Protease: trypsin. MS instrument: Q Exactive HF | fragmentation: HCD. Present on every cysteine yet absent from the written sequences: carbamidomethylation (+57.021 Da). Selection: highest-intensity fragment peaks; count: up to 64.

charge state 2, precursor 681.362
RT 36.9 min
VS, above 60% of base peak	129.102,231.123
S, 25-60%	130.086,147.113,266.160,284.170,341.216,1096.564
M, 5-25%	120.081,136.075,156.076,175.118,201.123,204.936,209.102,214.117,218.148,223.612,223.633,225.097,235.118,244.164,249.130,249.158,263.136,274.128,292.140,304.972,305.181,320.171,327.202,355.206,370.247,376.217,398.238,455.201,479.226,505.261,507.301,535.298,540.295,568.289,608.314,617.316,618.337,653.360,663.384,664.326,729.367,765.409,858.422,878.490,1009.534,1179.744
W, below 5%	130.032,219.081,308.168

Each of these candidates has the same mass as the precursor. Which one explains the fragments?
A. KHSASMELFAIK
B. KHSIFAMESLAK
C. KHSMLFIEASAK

(C)
Per candidate, the matched b and y ions number 6 for A, 7 for B and 13 for C.

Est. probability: 99%
Fragment matches: 129.102 -> y1-H2O; 1096.564 -> y10; 266.160 -> b2; 147.113 -> y1; 130.086 -> y1-NH3; 120.081 -> imm. F; 765.409 -> y7; 617.316 -> y11++; 505.261 -> y5; 376.217 -> y4; 305.181 -> y3; 218.148 -> y2; 479.226 -> internal SMLF; 878.490 -> y8; 608.314 -> b11++; 618.337 -> y6; 1009.534 -> y9; 249.130 -> b2-NH3; 201.123 -> y2-NH3